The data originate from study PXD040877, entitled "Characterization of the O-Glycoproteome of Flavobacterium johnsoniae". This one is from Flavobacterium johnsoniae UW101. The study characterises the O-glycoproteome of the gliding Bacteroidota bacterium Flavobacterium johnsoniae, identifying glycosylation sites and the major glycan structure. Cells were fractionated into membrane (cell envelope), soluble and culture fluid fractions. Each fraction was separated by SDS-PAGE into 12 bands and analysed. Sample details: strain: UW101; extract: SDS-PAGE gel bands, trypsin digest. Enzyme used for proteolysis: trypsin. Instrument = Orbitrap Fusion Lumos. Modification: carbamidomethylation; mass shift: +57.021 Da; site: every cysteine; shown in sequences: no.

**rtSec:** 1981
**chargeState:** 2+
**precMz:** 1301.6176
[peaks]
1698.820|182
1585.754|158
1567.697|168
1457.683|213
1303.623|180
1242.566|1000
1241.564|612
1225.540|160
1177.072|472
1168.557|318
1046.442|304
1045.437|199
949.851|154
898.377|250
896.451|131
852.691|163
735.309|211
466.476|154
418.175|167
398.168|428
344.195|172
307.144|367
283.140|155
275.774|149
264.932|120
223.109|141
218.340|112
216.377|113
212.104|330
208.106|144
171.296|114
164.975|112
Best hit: SYPNADGSLLQSKPVFYGNEQCK 0.60
Peak identities:
a2	223.11
internal PNA	283.14
y2	307.14
internal QSK	344.20
internal PNAD	398.17
y3-17	418.18
y6	735.31
y7	898.38
y8	1045.44
y10	1241.56